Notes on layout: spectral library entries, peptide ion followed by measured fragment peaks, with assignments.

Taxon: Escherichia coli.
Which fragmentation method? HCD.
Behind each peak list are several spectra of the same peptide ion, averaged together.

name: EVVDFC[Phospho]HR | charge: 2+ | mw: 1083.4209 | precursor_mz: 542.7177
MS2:
75.2540 <4>
84.0451 <5> [immonium E-H2O]
84.0814 <22>
86.0970 <80>
86.2618 <4>
101.0715 <3>
101.1078 <3>
102.0554 <10> [a1+]
110.0716 <33> [immonium H]
112.0873 <4> [immonium R-NH3]
115.0872 <2>
120.0810 <10> [immonium F]
129.1024 <46>
130.0863 <4>
136.0757 <30>
143.1180 <2>
147.1126 <11>
157.0975 <3>
158.0927 <3> [y1-NH3+]
171.1133 <2>
171.1491 <21>
175.1191 <30> [y1+]
183.0784 <3>
183.1129 <28>
185.1649 <37>
187.1075 <6>
187.1447 <3>
195.0883 <5>
197.1287 <2>
197.1654 <2>
199.1442 <9>
201.1234 <100> [a2+]
202.0502 <3>
211.1077 <19> [b2-H2O+]
213.1594 <15>
215.1028 <15>
219.0768 <5>
229.0944 <3>
229.1181 <53> [b2+]
244.0932 <3>
249.1608 <4>
270.1814 <11>
274.1889 <2>
281.6314 <10>
282.1810 <7>
310.1757 <9> [b3-H2O+]
312.1787 <7> [y2+]
319.6858 <4>
328.1875 <4> [b3+]
335.1495 <21>
339.1438 <16>
344.2075 <2>
358.1512 <3>
368.2292 <7>
379.1994 <3>
386.7082 <5>
388.6791 <41>
415.1871 <27>
425.2024 <10> [b4-H2O+]
438.2102 <6>
443.2144 <3> [b4+]
471.7646 <6>
478.2478 <9>
484.7262 <4>
493.7293 <63> [precursor-H3PO4++]
502.7386 <15>
507.1996 <3>
535.2636 <3>
558.2798 <4>
562.2550 <47>
571.7723 <2>
596.7953 <5>
612.7289 <4>
623.3281 <5>
628.7946 <6>
635.3516 <10>
636.2418 <2>
648.3456 <3>
660.2509 <2>
666.3527 <3>
674.8428 <2>
677.2824 <84>
687.3258 <5>
706.8397 <3>
707.2682 <6>
722.3984 <3>
730.4157 <3>
759.3247 <3>
772.4048 <4>
776.3504 <79>
786.3840 <3>
821.4016 <6>
822.4161 <2>
843.4885 <8>
847.4055 <3>
857.4238 <2>
867.3106 <7>
871.4810 <2>
875.4173 <2>
885.4040 <9>
How sure: 0.98

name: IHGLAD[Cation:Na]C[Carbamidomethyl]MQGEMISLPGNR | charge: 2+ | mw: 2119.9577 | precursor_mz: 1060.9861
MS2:
120.0814 <18>
129.1029 <14>
147.1127 <15>
157.1085 <6> [y1-H2O+]
158.0925 <15> [y1-NH3+]
166.0613 <56>
175.1190 <98> [y1+]
195.0879 <25> [internal-HG]
223.1557 <26> [a2+]
234.1237 <25>
251.1506 <57> [b2+]
265.2294 <5>
265.2640 <3>
265.3554 <5>
265.3890 <4>
272.1353 <17> [y2-NH3+]
286.1506 <15>
302.5039 <3>
308.1720 <46> [b3+]
383.2051 <11>
426.2104 <53> [y4-NH3+]
443.2369 <58> [y4+]
448.1926 <14>
492.2988 <2> [b5+]
494.2385 <11>
532.2909 <7>
556.3211 <11> [y5+]
557.3173 <24>
607.3222 <6>
629.3025 <100> [b6+]
643.3553 <9> [y6+]
757.8290 <20>
774.3257 <4> [b14-H2O++]
887.4812 <17> [y8+]
933.5076 <5>
935.9203 <17> [y17++]
996.4412 <46>
1004.4532 <16> [y18++]
1004.9461 <22> [y18++ isotope]
1015.4897 <11>
1030.9803 <10>
1031.9655 <3>
1038.4780 <3>
1043.4594 <13>
1045.9659 <2>
1051.9805 <31> [precursor-H2O++]
1052.4779 <71> [precursor-NH3++]
1206.5264 <12>
1234.4980 <16> [b11+]
1332.6381 <2> [y12+]
1475.6448 <11> [y13-NH3+]
1492.6766 <42> [y13+]
1565.6803 <12>
1650.7386 <29> [a15+]
1678.7419 <18> [b15+]
1810.7848 <4>
1853.8137 <13> [y17-NH3+]
1946.8531 <10> [b18+]
1964.8639 <4>
How sure: 0.99

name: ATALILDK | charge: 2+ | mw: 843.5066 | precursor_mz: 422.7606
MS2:
70.0659 <29>
72.0815 <32>
74.0608 <16> [immonium T]
83.0611 <7>
84.0449 <10>
84.0814 <18> [immonium K-NH3]
86.0970 <100> [immonium L/I]
88.0398 <11> [immonium D]
100.0761 <25>
101.0714 <3>
102.0554 <6>
104.0531 <5>
110.0604 <6>
110.0716 <7>
120.0810 <29>
127.0868 <11>
129.0661 <3>
129.1024 <29> [y1-H2O+]
130.0864 <21> [y1-NH3+]
136.0759 <8>
141.0661 <3>
143.1178 <13>
145.0972 <48> [a2+]
147.1128 <40> [y1+]
155.0815 <22> [b2-H2O+]
157.1337 <24> [internal-AL-CO]
159.0762 <2>
171.1128 <7>
173.0921 <31> [b2+]
173.1284 <23>
175.1190 <11>
181.0967 <3>
183.1126 <3>
183.1493 <3>
185.1284 <15> [internal-AL]
197.1283 <30>
199.1806 <8>
201.1233 <11> [internal-LD-CO]
215.1391 <11>
218.1502 <7>
225.1231 <13>
226.1187 <17> [b3-H2O+]
229.1183 <2> [internal-LD]
244.1294 <6> [b3+]
253.0932 <18>
253.1905 <2>
262.1396 <26> [y2+]
286.1761 <3> [internal-TAL]
298.2125 <14> [internal-ALI]
375.2238 <24> [y3+]
488.3001 <33>
515.3281 <4>
601.3928 <10> [y5+]
644.3681 <10>
672.4301 <15> [y6+]
How sure: 0.99